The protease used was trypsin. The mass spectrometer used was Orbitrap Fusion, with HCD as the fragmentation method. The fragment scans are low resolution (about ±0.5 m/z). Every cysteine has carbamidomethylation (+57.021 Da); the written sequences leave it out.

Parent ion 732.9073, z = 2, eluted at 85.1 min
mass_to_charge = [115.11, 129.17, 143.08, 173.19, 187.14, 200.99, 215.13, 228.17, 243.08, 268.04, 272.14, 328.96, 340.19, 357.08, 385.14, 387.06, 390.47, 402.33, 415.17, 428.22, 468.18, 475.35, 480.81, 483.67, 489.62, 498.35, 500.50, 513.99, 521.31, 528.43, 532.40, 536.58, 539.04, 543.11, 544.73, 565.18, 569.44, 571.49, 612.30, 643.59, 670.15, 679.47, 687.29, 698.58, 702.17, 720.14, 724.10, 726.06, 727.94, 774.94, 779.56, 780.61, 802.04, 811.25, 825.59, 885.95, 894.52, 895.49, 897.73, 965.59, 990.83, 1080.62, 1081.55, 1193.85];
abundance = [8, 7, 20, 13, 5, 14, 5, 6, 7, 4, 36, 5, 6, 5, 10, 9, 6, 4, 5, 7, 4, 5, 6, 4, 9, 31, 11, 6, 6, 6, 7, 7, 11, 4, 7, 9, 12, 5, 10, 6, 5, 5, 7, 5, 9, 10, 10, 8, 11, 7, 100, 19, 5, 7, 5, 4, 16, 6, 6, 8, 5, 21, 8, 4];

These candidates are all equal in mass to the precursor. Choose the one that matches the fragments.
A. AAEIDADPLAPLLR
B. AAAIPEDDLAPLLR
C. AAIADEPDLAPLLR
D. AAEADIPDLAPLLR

Answer: A, AAEIDADPLAPLLR.

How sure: secure
Annotated peaks:
| m/z | ion |
|---|---|
| 115.11 | a2 |
| 143.08 | b2 |
| 272.14 | b3 |
| 385.14 | b4 |
| 390.47 | y7++ |
| 498.35 | y4 |
| 569.44 | y5 |
| 724.10 | parent-H2O++ |
| 779.56 | y7 |
| 780.61 | y7 iso1 |
| 894.52 | y8 |
| 895.49 | y8 iso1 |
| 965.59 | y9 |
| 1080.62 | y10 |
| 1081.55 | y10 iso1 |